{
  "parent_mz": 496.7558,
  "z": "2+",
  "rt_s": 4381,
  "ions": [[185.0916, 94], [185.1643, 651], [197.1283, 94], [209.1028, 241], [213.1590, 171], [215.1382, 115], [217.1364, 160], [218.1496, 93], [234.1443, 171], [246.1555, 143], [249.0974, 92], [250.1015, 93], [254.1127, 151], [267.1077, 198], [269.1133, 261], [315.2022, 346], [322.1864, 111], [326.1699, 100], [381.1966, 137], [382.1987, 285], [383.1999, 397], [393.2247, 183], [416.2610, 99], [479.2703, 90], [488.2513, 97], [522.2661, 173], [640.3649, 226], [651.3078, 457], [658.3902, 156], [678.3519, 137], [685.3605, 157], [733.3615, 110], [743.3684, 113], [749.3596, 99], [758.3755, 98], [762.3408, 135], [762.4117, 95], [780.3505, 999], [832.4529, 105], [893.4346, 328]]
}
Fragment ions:
- y2 +AR, 246.1555
- y3 +F, 393.2247
- y4 +E, 522.2661
- y5 +E, 651.3078
- y6 +E, 780.3505
- y7 +L, 893.4346
- b2 +VL, 213.1590
- y6-H2O, 762.3408
- a2, 185.1643
Rank 1: VLEEEFAR (99%)
Formula: C44H69N11O15
Monoisotopic mass: 991.4975 Da
Error: -0.4 ppm
Backbone bonds with an ion: 6 of 7
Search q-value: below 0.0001

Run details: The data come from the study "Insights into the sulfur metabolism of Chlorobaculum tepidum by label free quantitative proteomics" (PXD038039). The sample was obtained from Chlorobaculum tepidum TLS. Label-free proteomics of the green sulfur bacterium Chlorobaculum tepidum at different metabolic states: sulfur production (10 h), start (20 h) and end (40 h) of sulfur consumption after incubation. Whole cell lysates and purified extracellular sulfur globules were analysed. The sample: material: whole cell lysate; time: 40 hours post incubation. Protease: trypsin. Fragmentation was done with HCD.